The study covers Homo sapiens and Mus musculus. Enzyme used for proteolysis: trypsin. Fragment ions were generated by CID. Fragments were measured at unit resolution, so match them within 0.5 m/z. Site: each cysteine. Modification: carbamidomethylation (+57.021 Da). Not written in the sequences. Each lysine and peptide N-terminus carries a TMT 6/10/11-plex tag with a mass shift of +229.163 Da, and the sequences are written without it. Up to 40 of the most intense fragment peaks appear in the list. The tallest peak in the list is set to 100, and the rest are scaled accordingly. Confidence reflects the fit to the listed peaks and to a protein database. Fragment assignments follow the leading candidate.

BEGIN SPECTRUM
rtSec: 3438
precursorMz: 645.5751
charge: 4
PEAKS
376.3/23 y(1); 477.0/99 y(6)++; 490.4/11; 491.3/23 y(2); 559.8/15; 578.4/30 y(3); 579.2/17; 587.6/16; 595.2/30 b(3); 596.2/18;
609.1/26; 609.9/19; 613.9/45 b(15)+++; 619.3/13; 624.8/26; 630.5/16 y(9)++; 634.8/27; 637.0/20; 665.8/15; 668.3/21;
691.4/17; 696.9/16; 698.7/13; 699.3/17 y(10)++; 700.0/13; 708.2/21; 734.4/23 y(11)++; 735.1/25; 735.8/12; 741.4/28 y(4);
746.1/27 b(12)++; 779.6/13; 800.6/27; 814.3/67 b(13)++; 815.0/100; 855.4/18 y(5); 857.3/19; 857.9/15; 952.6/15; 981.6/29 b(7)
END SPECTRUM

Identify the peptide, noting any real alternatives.
* SFMISADMAHAVHPNYSDK (99%)

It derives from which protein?
Aspartyl aminopeptidase (Dnpep, Q9Z2W0, Mus musculus), residues 338 to 356; the same sequence is also encoded elsewhere (other genes: 1).